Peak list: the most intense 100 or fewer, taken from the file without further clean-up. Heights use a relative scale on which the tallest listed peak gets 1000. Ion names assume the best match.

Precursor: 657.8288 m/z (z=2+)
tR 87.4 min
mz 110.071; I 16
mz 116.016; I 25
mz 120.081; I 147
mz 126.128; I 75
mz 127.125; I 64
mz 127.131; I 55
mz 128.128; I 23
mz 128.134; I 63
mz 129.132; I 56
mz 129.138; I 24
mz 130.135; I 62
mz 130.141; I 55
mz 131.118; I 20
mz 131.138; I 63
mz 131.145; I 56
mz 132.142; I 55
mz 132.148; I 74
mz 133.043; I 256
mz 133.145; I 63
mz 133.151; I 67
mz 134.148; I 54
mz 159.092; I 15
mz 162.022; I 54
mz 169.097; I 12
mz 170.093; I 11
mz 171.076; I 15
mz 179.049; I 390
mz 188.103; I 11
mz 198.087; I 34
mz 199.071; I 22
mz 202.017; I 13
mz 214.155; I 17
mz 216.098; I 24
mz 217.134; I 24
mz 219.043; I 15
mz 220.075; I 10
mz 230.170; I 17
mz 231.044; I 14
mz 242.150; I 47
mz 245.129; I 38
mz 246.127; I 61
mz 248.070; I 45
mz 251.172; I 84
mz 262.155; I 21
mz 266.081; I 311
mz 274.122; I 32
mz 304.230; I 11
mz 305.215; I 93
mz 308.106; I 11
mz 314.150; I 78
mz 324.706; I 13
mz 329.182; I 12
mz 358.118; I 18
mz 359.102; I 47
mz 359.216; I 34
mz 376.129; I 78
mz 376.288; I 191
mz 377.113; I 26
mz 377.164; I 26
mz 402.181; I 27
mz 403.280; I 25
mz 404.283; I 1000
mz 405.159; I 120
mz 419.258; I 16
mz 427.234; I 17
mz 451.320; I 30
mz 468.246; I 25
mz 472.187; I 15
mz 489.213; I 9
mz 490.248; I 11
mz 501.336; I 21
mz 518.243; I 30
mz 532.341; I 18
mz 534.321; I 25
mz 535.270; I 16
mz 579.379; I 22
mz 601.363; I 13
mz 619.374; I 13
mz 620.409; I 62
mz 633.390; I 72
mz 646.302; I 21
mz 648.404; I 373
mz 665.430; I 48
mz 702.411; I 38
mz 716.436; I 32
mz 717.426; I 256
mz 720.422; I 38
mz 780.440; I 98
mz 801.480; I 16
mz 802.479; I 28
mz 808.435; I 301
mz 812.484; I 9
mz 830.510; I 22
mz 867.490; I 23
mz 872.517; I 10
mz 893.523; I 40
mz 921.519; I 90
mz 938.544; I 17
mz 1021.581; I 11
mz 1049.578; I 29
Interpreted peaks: 404.28 -> b1 | 179.05 -> y1 | 648.40 -> b3 | 266.08 -> y2 | 808.44 -> b4 | 133.04 -> imm(C(cam)) | 376.29 -> a1 | 120.08 -> imm(F) | 405.16 -> PFC[Carbamidomethyl] internal | 780.44 -> a4 | 305.22 -> cleaved tag | 921.52 -> b5 | 376.13 -> y3-H2O | 126.13 -> tag reporter | 132.15 -> tag reporter | 133.15 -> tag reporter | 127.13 -> tag reporter | 133.15 -> tag reporter | 131.14 -> tag reporter | 128.13 -> tag reporter | 620.41 -> a3 | 130.14 -> tag reporter | 246.13 -> C[Carbamidomethyl]L-CO internal | 131.15 -> tag reporter | 129.13 -> tag reporter | 127.13 -> tag reporter | 130.14 -> tag reporter | 132.14 -> tag reporter | 134.15 -> tag reporter | 242.15 -> LQ internal | 248.07 -> y2-H2O | 893.52 -> a5 | 245.13 -> PF internal | 198.09 -> QS-H2O internal | 274.12 -> C[Carbamidomethyl]L internal | 518.24 -> PFC[Carbamidomethyl]L internal | 1049.58 -> b6 | 402.18 -> C[Carbamidomethyl]LQ internal | 377.11 -> y3-NH3 | 216.10 -> QS internal | 129.14 -> tag reporter | 217.13 -> PF-CO internal | 128.13 -> tag reporter | 501.34 -> b2 | 646.30 -> PFC[Carbamidomethyl]LQ internal | 214.16 -> LQ-CO internal | 329.18 -> LQS internal | 308.11 -> FC[Carbamidomethyl] internal | 1021.58 -> a6 | 188.10 -> QS-CO internal | 489.21 -> y4-H2O
Hits:
#1 [TMTpro]-VPFC[Carbamidomethyl]LQSC[Carbamidomethyl] [0.99]
Precursor error: -0.2 ppm; Intensity explained: 78%; Bonds covered: 7 of 7; Protein: Glutaminase kidney isoform, mitochondrial (Gls, P13264); Protein positions: 285-292; Protein's organism: Rattus norvegicus; Neutral mass: 1313.643 Da; Termini: one end was not made by the enzyme; Stretches of unproven order: none

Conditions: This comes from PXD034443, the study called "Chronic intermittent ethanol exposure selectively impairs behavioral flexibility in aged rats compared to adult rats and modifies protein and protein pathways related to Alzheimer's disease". The biological source of the sample is Rattus norvegicus. Sample details: material: hippocampus; time: young adult (8 weeks old at start); tmt mix: ethanol gavage and water gavage rats; fraction: 11. The proteins had been digested by trypsin. Spectrometer: Q Exactive HF.